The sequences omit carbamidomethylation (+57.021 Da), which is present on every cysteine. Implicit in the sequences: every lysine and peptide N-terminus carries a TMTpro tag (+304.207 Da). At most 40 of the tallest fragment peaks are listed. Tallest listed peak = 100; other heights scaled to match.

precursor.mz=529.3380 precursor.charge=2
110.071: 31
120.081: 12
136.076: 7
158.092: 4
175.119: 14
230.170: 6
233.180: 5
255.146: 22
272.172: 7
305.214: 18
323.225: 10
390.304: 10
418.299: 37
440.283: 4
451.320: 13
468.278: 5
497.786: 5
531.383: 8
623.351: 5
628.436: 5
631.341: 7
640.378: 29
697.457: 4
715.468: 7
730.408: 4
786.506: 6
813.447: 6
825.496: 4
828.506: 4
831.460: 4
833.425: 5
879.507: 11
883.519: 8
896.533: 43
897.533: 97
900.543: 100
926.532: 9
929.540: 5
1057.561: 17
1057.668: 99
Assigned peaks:
| m/z | ion |
|---|---|
| 175.12 | y1 |
| 272.17 | y2 |
| 640.38 | y6 |
| 418.30 | b1 |
| 628.44 | b3 |
| 715.47 | b4 |
| 786.51 | b5 |
| 158.09 | y1-NH3 |
| 255.15 | y2-NH3 |
| 623.35 | y6-NH3 |
| 697.46 | b4-H2O |
| 390.30 | a1 |
| 1057.67 | prec |
| 305.21 | intact tag |
Top candidate: LPISAPR
Estimated probability: 0.98
Calculated mass: 1056.6616 Da; Precursor mass error: -0.2 ppm; Share of listed intensity explained: 38%; Bonds covered: 5 of 6; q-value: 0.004; Protein match: Transformer 2 alpha (Tra2a, A0A8J8Y9E0); Species: Rattus norvegicus; Observed mass: 1056.661 Da; Residues whose order the peaks leave open: P2-I3

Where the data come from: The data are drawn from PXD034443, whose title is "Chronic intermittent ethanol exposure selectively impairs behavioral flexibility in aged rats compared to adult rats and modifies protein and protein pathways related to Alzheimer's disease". Organism of origin: Rattus norvegicus. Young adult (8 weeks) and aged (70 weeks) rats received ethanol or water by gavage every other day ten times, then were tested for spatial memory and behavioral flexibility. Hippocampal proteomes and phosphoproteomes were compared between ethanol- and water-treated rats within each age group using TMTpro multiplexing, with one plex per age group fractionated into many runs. The sample: material: hippocampus; time: aged (70 weeks old at start); tmt mix: ethanol gavage and water gavage rats; fraction: 13. Proteolysis: trypsin. The instrument in this experiment was Q Exactive HF.